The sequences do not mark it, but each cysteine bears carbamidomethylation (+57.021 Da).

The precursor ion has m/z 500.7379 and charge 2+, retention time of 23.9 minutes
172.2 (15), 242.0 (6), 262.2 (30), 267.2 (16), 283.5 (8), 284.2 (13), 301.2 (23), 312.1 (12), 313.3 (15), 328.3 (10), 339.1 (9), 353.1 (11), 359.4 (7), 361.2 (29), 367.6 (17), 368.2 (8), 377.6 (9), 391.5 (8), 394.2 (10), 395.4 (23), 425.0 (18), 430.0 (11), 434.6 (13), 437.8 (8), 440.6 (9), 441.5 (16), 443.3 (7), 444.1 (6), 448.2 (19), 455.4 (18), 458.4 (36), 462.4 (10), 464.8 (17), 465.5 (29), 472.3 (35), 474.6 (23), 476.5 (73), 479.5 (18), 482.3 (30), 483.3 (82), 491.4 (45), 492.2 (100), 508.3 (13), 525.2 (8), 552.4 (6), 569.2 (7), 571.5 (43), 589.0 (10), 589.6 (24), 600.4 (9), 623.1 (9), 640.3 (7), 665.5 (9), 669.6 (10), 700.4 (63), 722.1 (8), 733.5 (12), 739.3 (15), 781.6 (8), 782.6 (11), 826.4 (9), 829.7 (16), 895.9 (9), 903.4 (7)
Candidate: NGEQ(-nh3)LDVSR
Estimated confidence: likely
Alternative assignments: none
Observed mass: 999.461 Da
Fragment annotation: 172.2: b2; 262.2: y2; 284.2: b3-NH3; 301.2: b3; 361.2: y3; 394.2: b4-H2O; 476.5: y4; 492.2: precursor-H2O++; 508.3: b5-NH3; 525.2: b5; 589.6: y5; 640.3: b6; 700.4: y6; 739.3: b7; 826.4: b8; 829.7: y7

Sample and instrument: This one is from Verticillium longisporum. The peptides result from digestion with trypsin. MS/MS on LTQ Orbitrap Velos, fragmentation by CID. Expect fragment mass errors of up to 0.5 m/z.